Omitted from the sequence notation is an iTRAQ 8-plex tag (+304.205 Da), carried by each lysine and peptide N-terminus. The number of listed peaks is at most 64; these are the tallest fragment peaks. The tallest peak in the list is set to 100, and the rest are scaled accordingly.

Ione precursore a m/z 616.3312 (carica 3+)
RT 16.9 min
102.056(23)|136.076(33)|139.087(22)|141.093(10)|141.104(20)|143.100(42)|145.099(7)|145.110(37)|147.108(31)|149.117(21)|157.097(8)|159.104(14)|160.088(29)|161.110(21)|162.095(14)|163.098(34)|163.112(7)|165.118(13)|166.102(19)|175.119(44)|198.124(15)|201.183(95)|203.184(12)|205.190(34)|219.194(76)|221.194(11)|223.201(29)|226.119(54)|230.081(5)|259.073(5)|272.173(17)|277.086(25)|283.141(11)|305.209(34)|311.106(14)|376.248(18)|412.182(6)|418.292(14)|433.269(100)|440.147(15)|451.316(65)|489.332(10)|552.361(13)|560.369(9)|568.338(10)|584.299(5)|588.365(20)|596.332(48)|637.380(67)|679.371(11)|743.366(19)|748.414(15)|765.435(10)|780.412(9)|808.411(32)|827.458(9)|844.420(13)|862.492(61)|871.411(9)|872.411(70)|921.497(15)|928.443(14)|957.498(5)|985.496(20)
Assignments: 451.316 = y1 +K | 637.380 = y3 +GE | 765.435 = y4 +Q | 862.492 = y5 +P | 433.269 = b1 +Q | 596.332 = b2 +Y | 743.366 = b3 +M[Oxidation] | 872.411 = b4 +E | 985.496 = b5 +L | 748.414 = y4-NH3 | 679.371 = b3-CH4SO | 808.411 = b4-CH4SO | 921.497 = b5-CH4SO | 568.338 = a2 | 844.420 = a4 | 957.498 = a5 | 283.141 = internal PQG | 412.182 = internal PQGE | 440.147 = internal YM[Oxidation]E | 102.056 = imm(E) | 136.076 = imm(Y) | 305.209 = tag ion
Possible sequences:
1. QYM[Oxidation]ELPQGEK, 99%
Modifications: oxidation on M3 | Chemical formula: C67[13C]14H131N19[15N]2O25S | Calculated mass: 1845.9756 Da | Share of listed intensity explained: 43% | Bond coverage: 8 of 9 | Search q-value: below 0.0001 | From protein: Glutamine synthetase (A0A3Q1FN34) | Species: Acanthochromis polyacanthus | Residues the ladder does not order: G8-E9

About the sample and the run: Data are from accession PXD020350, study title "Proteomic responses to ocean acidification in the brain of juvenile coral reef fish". organism=Acanthochromis polyacanthus. The study examines how elevated CO2 (short-term, long-term developmental and inter-generational exposure) affects the brain proteome of 5-week-old juvenile spiny damselfish whose parents were either behaviourally sensitive or tolerant to elevated CO2. Pools of three brains per treatment and parental phenotype were labelled with iTRAQ 8-plex, giving two experiments (two family lines) each mixing four CO2 treatments for two parental phenotypes. Recorded for this sample: material: whole brain; time: juvenile, 5 weeks old; extract: protein, tryptic peptides, SCX fractionated; mixed channels: control and elevated CO2 (short-term, long-term, inter-generational) for sensitive and tolerant parental phenotypes. Proteins were proteolysed with trypsin. Acquisition was done on Q Exactive HF.